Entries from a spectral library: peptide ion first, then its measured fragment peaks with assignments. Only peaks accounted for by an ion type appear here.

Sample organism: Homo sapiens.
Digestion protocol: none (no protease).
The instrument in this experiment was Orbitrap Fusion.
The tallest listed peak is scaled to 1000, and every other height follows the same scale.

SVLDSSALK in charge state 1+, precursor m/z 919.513
147.111 -- 344 <y1> | 159.076 -- 56 <internal-SA> | 159.113 -- 505 <a2> | 187.108 -- 691 <b2> | 201.124 -- 72 <internal-LD-CO> | 228.098 -- 277 <internal-SSA-H2O> | 229.118 -- 262 <internal-LD> | 246.109 -- 236 <internal-SSA>
260.197 -- 347 <y2> | 298.140 -- 95 <internal-LDS-H2O> | 300.192 -- 228 <b3> | 316.151 -- 266 <internal-LDS> | 331.235 -- 381 <y3> | 361.136 -- 211 <internal-DSSA> | 397.208 -- 129 <b4-H2O> | 415.220 -- 477 <b4>
418.267 -- 594 <y4> | 484.241 -- 79 <b5-H2O> | 487.289 -- 91 <y5-H2O> | 502.252 -- 108 <b5> | 505.299 -- 1000 <y5> | 571.273 -- 260 <b6-H2O> | 589.284 -- 66 <b6> | 620.325 -- 549 <y6>
642.309 -- 469 <b7-H2O> | 660.321 -- 128 <b7> | 733.409 -- 454 <y7> | 901.497 -- 251 <parent-H2O>
Est. probability: 99%

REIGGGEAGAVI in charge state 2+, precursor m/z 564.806
132.102 -- 40 <y1> | 200.103 -- 12 <internal-AGA> | 231.171 -- 79 <y2> | 286.151 -- 10 <b2> | 350.175 -- 41 <b7(2+)> | 376.689 -- 14 <b8-H2O(2+)> | 385.694 -- 87 <b8(2+)> | 399.236 -- 12 <b3>
405.199 -- 12 <b9-H2O(2+)> | 414.205 -- 49 <b9(2+)> | 513.280 -- 16 <b5> | 570.300 -- 41 <b6> | 671.349 -- 41 <a7> | 682.317 -- 14 <b7-NH3> | 699.345 -- 340 <b7> | 742.385 -- 28 <a8>
770.381 -- 39 <b8> | 799.407 -- 54 <a9> | 809.392 -- 23 <b9-H2O> | 810.376 -- 21 <b9-NH3> | 827.402 -- 610 <b9> | 870.445 -- 719 <a10> | 880.431 -- 18 <b10-H2O> | 881.413 -- 20 <b10-NH3>
898.439 -- 1000 <b10> | 969.513 -- 218 <a11> | 997.508 -- 119 <b11>
Est. probability: 99%

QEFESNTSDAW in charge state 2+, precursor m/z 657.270
102.055 -- 29 <immonium E> | 120.081 -- 303 <immonium F> | 159.092 -- 393 <immonium W> | 205.097 -- 1000 <y1> | 230.114 -- 43 <a2> | 240.098 -- 155 <b2-H2O> | 241.082 -- 150 <b2-NH3> | 258.109 -- 217 <b2>
276.135 -- 218 <y2> | 277.119 -- 200 <internal-EF> | 387.165 -- 77 <b3-H2O> | 388.152 -- 232 <b3-NH3> | 405.179 -- 136 <b3> | 516.208 -- 95 <b4-H2O> | 534.221 -- 132 <b4> | 603.243 -- 236 <b5-H2O>
717.286 -- 108 <b6-H2O> | 735.301 -- 98 <b6> | 1020.387 -- 138 <b9-H2O>
Est. probability: 99%

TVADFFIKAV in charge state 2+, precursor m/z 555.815
118.086 -- 25 <y1> | 120.081 -- 329 <immonium F> | 173.129 -- 1000 <a2> | 183.114 -- 17 <b2-H2O> | 201.124 -- 255 <b2> | 317.220 -- 170 <y3> | 334.140 -- 291 <internal-ADF> | 408.226 -- 20 <internal-FFI>
410.172 -- 60 <internal-DFF> | 430.302 -- 21 <y4> | 481.209 -- 153 <internal-ADFF> | 577.371 -- 35 <y5> | 724.441 -- 21 <y6> | 910.504 -- 107 <y8>
Est. probability: 99%

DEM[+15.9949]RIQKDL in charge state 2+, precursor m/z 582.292
217.082 -- 462 <a2> | 245.077 -- 239 <b2> | 247.129 -- 183 <y2> | 375.225 -- 289 <y3> | 450.223 -- 92 <b7-H2O(2+)> | 459.230 -- 68 <b7(2+)> | 484.216 -- 262 <b4-CH4SO> | 508.231 -- 145 <b8-NH3(2+)>
516.743 -- 692 <b8(2+)> | 548.214 -- 374 <b4> | 550.292 -- 903 <parent-CH4SO(2+)> | 597.300 -- 242 <b5-CH4SO> | 633.305 -- 166 <a5> | 661.300 -- 394 <b5> | 725.359 -- 1000 <b6-CH4SO> | 761.365 -- 171 <a6>
772.470 -- 122 <y6> | 789.357 -- 899 <b6> | 853.452 -- 627 <b7-CH4SO> | 855.504 -- 270 <y7-CH4SO> | 917.452 -- 136 <b7> | 968.482 -- 206 <b8-CH4SO>
Est. probability: 99%